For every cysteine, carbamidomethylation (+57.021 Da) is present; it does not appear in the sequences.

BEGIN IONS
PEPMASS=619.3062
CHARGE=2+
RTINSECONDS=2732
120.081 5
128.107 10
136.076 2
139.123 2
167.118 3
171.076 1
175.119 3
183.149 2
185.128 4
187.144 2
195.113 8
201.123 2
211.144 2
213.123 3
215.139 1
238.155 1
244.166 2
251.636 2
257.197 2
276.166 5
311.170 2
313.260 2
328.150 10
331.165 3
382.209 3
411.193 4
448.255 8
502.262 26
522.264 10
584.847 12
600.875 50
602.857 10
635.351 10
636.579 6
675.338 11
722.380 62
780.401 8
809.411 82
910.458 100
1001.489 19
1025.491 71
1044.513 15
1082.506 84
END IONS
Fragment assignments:
* 522.264 = y4
* 635.351 = y5
* 722.380 = y6
* 809.411 = y7
* 910.458 = y8
* 1025.491 = y9
* 1082.506 = y10
* 213.123 = b2
* 328.150 = b3
* 1001.489 = b9
* 195.113 = b2-H2O
* 411.193 = b4-H2O
* 128.107 = a1
* 185.128 = a2
* 201.123 = internal SL
* 120.081 = imm(F)
Putative peptide: (ac)-LGDTSSLREAF (fairly confident)
Calculated monoisotopic mass: 1236.5986 Da
Matched intensity: 72%
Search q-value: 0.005
Protein match: Photosystem II CP47 reaction center protein (psbB, P37255)
Species: Chlamydomonas reinhardtii
Neutral mass: 1236.598 Da

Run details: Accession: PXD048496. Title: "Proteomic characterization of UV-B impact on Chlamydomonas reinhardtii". The sample analysed here came from Chlamydomonas reinhardtii. Sample details: material: cells, membrane-enriched pellet; treatment: control (UV-B blocked); time: 16 h; medium: High Salt Medium. Proteolytic enzyme: trypsin. Data acquired on Q Exactive HF.